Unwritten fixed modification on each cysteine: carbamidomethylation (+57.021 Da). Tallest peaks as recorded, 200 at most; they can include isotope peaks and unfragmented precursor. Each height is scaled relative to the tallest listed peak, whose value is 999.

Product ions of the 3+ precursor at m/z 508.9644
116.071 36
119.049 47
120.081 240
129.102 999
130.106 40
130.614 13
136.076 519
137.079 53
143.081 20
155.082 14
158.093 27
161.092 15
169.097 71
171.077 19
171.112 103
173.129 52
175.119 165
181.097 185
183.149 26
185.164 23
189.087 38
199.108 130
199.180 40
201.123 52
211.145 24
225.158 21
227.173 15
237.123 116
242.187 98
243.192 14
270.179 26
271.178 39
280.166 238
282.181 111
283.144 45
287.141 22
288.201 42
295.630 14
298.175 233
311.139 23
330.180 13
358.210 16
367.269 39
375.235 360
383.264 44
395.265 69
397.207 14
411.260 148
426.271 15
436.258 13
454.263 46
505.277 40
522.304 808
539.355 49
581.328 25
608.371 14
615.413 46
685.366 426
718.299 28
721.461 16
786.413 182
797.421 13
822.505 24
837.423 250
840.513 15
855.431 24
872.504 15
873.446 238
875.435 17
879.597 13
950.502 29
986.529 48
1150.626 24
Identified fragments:
120.081 imm(F)
136.076 imm(Y)
137.079 imm(Y) isotope
158.093 y1-NH3
161.092 int ST-CO
171.077 int ST-H2O
171.112 int PT-CO
173.129 int TV-CO
175.119 y1
181.097 int PT-H2O
189.087 int ST
199.108 int PT
201.123 int TV
225.158 b2-NH3
242.187 b2
243.192 b2 isotope
270.179 b5(2+)
271.178 y2-NH3
280.166 int PTV-H2O
283.144 int YF-CO
288.201 y2
298.175 int PTV
311.139 int YF
358.210 y3-NH3
375.235 y3
411.260 int PTVL
426.271 int KPTV
505.277 y4-NH3
522.304 y4
539.355 b5
685.366 y5
721.461 b7-H2O
786.413 y6
822.505 b8-H2O
840.513 b8
855.431 y7-H2O
873.446 y7
986.529 y8
Proposed peptide: LKPTVLSTYFSIR
ID confidence: secure, 98%
Calculated mass: 1523.8712 Da | Error: +0.1 ppm | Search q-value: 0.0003 | Protein match: glutamate synthase (ferredoxin) (LOC100827937, I1GRK9) | Location: 653-665 | Precursor neutral mass: 1523.871 Da

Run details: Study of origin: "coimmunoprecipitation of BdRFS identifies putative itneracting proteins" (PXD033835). This sample is of Brachypodium distachyon origin. Experimental condition: material: leaf; health: healthy; extract: co-immunoprecipitation eluate, in-gel trypsin digest. Digestion protease: trypsin. Tandem mass spectra were obtained on Q Exactive HF. Fragments with a clear isotope pattern were recalculated as singly charged ions.